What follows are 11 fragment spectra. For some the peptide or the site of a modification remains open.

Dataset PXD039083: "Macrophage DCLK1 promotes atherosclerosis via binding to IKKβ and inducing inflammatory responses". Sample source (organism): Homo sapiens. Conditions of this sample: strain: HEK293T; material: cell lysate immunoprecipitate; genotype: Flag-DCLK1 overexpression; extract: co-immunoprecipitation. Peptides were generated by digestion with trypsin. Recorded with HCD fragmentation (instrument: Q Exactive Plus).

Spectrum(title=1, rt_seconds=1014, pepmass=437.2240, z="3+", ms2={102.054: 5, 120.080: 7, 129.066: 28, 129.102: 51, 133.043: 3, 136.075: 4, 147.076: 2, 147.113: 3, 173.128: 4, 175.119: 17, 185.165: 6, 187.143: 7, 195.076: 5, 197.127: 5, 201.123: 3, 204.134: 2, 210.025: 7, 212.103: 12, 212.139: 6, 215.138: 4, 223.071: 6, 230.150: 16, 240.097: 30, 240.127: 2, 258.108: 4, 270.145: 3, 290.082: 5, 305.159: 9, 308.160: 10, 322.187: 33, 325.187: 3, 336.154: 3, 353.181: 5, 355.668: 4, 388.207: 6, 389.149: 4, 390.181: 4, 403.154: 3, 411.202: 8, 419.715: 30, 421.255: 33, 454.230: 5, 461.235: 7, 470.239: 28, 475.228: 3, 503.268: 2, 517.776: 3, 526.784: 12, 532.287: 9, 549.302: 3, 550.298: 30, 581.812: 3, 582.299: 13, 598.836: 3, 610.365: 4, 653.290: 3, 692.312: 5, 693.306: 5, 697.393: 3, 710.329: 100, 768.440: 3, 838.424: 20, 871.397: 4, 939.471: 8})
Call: EQLTKC[+57.0215]EVFR - confident, 99%
Fragment assignments: {"102.054": "a(1)", "120.080": "immonium F", "133.043": "immonium C(cam)", "175.119": "y(1)", "187.143": "internal LT-CO", "197.127": "internal LT-H2O", "212.139": "internal TK-H2O", "215.138": "internal LT", "230.150": "internal TK", "240.097": "b(2)-H2O", "258.108": "b(2)", "290.082": "internal C[+57.0215]E", "305.159": "y(2)-NH3", "322.187": "y(2)", "353.181": "b(3)-H2O", "355.668": "y(5)^2+", "389.149": "internal C[+57.0215]EV", "390.181": "internal TKC[+57.0215]", "411.202": "y(6)-NH3^2+", "419.715": "y(6)^2+", "421.255": "y(3)", "454.230": "b(4)-H2O", "461.235": "y(7)-H2O^2+", "470.239": "y(7)^2+", "503.268": "internal LTKC[+57.0215]", "517.776": "y(8)-H2O^2+", "526.784": "y(8)^2+", "532.287": "y(4)-H2O", "550.298": "y(4)", "582.299": "y(9)-NH3^2+", "692.312": "y(5)-H2O", "693.306": "y(5)-NH3", "710.329": "y(5)", "838.424": "y(6)", "871.397": "b(7)-H2O", "939.471": "y(7)"}

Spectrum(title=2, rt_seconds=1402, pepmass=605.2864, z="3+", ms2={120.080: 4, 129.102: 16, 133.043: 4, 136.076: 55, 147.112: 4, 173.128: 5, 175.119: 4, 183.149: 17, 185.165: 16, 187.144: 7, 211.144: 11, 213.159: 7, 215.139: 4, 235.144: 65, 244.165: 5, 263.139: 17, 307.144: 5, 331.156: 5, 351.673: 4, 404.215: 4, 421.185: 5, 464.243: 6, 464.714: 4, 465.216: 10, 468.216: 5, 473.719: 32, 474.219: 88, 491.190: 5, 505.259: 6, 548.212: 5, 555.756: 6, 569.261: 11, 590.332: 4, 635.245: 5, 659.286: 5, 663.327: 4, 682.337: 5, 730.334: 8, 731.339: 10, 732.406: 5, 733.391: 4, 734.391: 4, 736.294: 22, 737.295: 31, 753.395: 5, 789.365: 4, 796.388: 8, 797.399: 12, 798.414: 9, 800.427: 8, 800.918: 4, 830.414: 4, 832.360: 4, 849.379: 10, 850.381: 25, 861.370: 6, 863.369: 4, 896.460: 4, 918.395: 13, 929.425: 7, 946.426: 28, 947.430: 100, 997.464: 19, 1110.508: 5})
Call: C[+57.0215]DRNLAMGVNLTSM[+15.9949]SK as its M+1 isotope - fairly confident, 90%
Fragment assignments: {"129.102": "y(1)-H2O", "133.043": "a(1)", "147.112": "y(1)", "404.215": "y(4)-CH4SO", "468.216": "y(4)", "505.259": "y(5)-CH4SO", "569.261": "y(5)", "659.286": "b(5)", "682.337": "y(6)", "730.334": "b(6)", "731.339": "b(6) isotope", "796.388": "y(7)", "797.399": "y(7) isotope", "861.370": "b(7)", "918.395": "b(8)"}

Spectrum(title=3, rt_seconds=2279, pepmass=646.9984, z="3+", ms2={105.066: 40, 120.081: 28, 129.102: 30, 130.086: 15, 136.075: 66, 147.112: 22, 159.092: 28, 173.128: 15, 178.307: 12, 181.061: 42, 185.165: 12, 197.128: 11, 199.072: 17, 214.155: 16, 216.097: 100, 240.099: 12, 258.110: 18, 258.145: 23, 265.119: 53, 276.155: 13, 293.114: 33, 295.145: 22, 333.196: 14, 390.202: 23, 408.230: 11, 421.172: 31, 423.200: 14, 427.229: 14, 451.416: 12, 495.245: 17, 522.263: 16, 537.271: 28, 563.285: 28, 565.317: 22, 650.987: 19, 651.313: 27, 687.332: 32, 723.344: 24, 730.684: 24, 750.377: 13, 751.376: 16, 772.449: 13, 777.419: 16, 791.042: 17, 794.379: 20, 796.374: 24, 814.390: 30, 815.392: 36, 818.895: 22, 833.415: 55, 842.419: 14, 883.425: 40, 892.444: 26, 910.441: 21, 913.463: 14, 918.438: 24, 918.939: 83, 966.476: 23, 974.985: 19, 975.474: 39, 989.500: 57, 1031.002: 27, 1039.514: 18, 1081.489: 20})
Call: GVHEVEVTVPDTITEWK - confident, 99%
Fragment assignments: {"129.102": "a(2)", "130.086": "y(1)-NH3", "147.112": "y(1)", "159.092": "immonium W", "333.196": "y(2)", "423.200": "b(4)", "495.245": "y(8)^2+", "522.263": "b(5)", "563.285": "y(4)", "651.313": "b(6)", "750.377": "b(7)", "777.419": "y(6)", "833.415": "b(8)-H2O", "883.425": "y(15)-NH3^2+", "892.444": "y(7)", "989.500": "y(8)"}

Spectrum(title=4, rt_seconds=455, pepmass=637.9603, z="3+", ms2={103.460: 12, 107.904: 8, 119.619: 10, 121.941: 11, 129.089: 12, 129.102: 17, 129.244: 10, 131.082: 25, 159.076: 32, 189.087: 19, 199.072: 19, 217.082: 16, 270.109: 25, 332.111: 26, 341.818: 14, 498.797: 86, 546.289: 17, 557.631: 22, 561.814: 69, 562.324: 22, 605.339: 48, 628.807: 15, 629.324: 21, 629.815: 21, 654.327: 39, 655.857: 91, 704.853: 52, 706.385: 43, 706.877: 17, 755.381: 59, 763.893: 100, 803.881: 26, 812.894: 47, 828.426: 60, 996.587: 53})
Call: ASEDTTSGS[+79.9663]PPKKSSAGPK - leaning, 80%; or ASEDTTS[+79.9663]GSPPKKSSAGPK - doubtful, 5%
Fragment assignments for the first candidate: {"129.102": "y(1)-H2O", "131.082": "a(2)", "159.076": "b(2)", "189.087": "internal TS", "199.072": "internal SE-H2O", "217.082": "internal SE", "270.109": "b(3)-H2O", "332.111": "internal SED", "498.797": "y(10)^2+", "546.289": "y(6)", "561.814": "y(12)-H3PO4^2+", "605.339": "y(13)-H3PO4^2+", "654.327": "y(13)^2+", "655.857": "y(14)-H3PO4^2+", "704.853": "y(14)^2+", "706.385": "y(15)-H3PO4^2+", "755.381": "y(15)^2+", "763.893": "y(16)-H3PO4^2+", "803.881": "y(16)-H2O^2+", "812.894": "y(16)^2+", "828.426": "y(17)-H3PO4^2+", "996.587": "y(10)"}

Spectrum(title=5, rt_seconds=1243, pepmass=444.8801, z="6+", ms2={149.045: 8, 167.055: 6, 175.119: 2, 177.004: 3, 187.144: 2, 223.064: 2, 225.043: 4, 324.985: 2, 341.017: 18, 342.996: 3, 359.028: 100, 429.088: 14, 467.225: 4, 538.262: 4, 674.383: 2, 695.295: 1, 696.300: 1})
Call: unknown

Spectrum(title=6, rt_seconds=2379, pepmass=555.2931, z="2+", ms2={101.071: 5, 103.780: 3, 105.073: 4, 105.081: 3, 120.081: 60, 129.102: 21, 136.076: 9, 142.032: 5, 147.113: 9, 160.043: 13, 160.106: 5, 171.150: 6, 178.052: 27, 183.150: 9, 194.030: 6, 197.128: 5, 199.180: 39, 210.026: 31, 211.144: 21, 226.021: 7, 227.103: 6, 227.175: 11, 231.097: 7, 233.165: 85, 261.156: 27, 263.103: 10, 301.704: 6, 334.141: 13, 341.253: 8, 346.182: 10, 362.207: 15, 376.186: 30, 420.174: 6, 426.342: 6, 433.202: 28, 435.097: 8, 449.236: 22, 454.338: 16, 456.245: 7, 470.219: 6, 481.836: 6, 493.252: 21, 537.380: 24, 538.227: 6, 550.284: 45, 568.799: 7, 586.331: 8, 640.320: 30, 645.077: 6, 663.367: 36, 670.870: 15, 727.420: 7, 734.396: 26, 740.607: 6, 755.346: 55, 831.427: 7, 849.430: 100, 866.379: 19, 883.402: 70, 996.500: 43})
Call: LFDAITSTNK - confident, 99%
Fragment assignments: {"120.081": "immonium F", "129.102": "y(1)-H2O", "147.113": "y(1)", "233.165": "a(2)", "261.156": "b(2)", "263.103": "internal FD", "334.141": "internal FDA", "362.207": "y(3)", "376.186": "b(3)", "449.236": "y(4)", "550.284": "y(5)", "663.367": "y(6)", "734.396": "y(7)", "831.427": "b(8)-H2O", "849.430": "b(8)", "996.500": "y(9)"}

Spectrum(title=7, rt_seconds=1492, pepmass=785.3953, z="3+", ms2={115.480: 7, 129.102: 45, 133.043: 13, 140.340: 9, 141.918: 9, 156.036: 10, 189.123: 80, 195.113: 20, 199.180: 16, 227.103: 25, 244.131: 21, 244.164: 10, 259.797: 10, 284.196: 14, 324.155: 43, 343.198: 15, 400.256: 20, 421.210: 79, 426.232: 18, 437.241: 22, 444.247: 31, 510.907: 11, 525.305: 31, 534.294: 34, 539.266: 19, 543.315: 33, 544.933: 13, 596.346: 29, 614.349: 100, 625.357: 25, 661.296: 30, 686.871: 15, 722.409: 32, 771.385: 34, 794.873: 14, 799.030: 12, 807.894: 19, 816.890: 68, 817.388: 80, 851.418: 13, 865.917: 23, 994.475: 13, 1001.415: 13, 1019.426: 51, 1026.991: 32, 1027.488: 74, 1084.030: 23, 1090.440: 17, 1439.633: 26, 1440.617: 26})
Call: VDKTVAPSTC[+57.0215]SKPTC[+57.0215]PPPELLG - fairly confident, 90%
Fragment assignments: {"133.043": "immonium C(cam)", "189.123": "y(2)", "284.196": "y(3)-H2O", "324.155": "internal PPE", "343.198": "b(3)", "400.256": "internal KTVA", "421.210": "internal PPPE", "426.232": "b(4)-H2O", "437.241": "internal PPEL", "444.247": "b(4)", "525.305": "b(5)-H2O", "534.294": "internal PPPEL", "543.315": "b(5)", "596.346": "b(6)-H2O", "614.349": "b(6)", "625.357": "y(6)", "661.296": "internal PSTC[+57.0215]SK", "722.409": "y(7)", "816.890": "b(15)^2+", "817.388": "b(15)^2+ isotope", "1026.991": "b(19)^2+", "1027.488": "b(19)^2+ isotope"}

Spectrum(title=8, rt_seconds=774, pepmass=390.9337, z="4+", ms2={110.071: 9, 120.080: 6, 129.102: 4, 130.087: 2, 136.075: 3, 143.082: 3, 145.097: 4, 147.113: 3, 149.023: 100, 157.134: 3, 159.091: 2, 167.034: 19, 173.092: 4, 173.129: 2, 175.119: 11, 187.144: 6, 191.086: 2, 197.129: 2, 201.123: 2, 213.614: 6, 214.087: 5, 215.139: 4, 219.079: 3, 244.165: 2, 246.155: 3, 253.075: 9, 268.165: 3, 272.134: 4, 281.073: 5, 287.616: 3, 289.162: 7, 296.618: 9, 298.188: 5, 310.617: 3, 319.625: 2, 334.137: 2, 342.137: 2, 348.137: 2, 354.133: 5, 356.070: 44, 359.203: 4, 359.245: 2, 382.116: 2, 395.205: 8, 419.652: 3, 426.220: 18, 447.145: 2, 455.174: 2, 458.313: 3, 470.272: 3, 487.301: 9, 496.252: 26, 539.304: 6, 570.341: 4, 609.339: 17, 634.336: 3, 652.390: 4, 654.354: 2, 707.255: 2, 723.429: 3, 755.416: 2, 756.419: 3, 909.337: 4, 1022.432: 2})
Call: C[+39.9949]HTTHSMALIHNR - leaning, 75%
Fragment assignments: {"110.071": "immonium H", "175.119": "y(1)", "213.614": "y(3)^2+", "253.075": "a(2)", "272.134": "y(2)-NH3", "281.073": "b(2)", "289.162": "y(2)", "310.617": "b(5)^2+", "354.133": "b(6)^2+", "382.116": "b(3)", "419.652": "b(7)^2+", "426.220": "y(3)", "455.174": "b(8)^2+", "539.304": "y(4)", "652.390": "y(5)", "707.255": "b(6)", "723.429": "y(6)", "909.337": "b(8)", "1022.432": "b(9)"}

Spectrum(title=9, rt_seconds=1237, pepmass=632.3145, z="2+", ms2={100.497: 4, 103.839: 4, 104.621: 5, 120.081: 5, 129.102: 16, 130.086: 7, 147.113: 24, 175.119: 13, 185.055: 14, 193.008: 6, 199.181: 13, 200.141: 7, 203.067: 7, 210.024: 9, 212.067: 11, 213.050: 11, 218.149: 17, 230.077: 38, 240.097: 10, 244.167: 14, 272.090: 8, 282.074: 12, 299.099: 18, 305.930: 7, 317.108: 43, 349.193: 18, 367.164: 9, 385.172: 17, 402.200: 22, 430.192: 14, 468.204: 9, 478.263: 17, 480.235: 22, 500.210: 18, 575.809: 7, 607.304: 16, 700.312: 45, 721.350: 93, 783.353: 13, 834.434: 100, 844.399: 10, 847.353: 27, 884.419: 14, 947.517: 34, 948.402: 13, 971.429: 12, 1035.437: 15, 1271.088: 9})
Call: SN[+0.9840]NIINETTTR - fairly confident, 95%
Fragment assignments: {"175.119": "y(1)", "185.055": "b(2)-H2O", "203.067": "b(2)", "230.077": "internal N[+0.9840]N", "299.099": "b(3)-H2O", "317.108": "b(3)", "402.200": "a(4)", "430.192": "b(4)", "478.263": "y(4)", "607.304": "y(5)", "721.350": "y(6)", "834.434": "y(7)", "947.517": "y(8)", "971.429": "b(9)-NH3"}

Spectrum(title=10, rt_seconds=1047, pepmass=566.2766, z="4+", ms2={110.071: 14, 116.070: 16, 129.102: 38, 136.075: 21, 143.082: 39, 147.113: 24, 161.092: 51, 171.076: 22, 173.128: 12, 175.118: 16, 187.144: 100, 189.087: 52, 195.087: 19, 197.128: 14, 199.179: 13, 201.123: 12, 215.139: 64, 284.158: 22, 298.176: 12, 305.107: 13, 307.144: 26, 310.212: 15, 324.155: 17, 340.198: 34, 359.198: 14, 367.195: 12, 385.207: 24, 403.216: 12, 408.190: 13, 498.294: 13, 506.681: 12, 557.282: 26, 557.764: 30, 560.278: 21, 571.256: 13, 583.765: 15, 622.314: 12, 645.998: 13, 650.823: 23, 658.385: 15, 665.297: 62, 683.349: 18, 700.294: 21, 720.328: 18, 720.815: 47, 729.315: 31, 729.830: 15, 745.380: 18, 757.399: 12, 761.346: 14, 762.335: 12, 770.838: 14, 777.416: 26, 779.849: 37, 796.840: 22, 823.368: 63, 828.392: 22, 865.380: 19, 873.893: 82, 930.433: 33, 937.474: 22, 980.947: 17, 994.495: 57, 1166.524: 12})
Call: STLTLTSTQYNSHKEYTC[+57.0215]K - fairly confident, 90%
Fragment assignments: {"110.071": "immonium H", "129.102": "y(1)-H2O", "136.075": "immonium Y", "147.113": "y(1)", "161.092": "a(2)", "171.076": "b(2)-H2O", "187.144": "internal TL-CO", "189.087": "b(2)", "197.128": "internal TL-H2O", "215.139": "internal TL", "284.158": "b(3)-H2O", "307.144": "y(2)", "385.207": "b(4)-H2O", "403.216": "b(4)", "408.190": "y(3)", "498.294": "b(5)-H2O", "571.256": "y(4)", "583.765": "y(9)^2+", "665.297": "y(10)^2+", "700.294": "y(5)", "720.328": "y(11)-H2O^2+", "720.815": "y(11)-NH3^2+", "770.838": "y(12)-H2O^2+", "779.849": "y(12)^2+", "823.368": "y(13)^2+", "828.392": "y(6)", "865.380": "y(14)-NH3^2+", "873.893": "y(14)^2+", "930.433": "y(15)^2+", "980.947": "y(16)^2+", "1166.524": "y(9)"}

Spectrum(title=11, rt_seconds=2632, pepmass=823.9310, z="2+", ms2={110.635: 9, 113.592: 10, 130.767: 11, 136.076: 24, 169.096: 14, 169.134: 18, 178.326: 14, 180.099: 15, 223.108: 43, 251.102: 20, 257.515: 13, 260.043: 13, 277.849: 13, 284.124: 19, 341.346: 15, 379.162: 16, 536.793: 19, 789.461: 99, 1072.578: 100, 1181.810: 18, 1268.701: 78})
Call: SYQPVPADPFAIVSR - fairly confident, 90%
Fragment assignments: {"136.076": "immonium Y", "169.096": "internal PA", "223.108": "a(2)", "251.102": "b(2)", "284.124": "internal PAD", "379.162": "b(3)", "536.793": "y(10)^2+", "789.461": "y(7)", "1072.578": "y(10)", "1268.701": "y(12)"}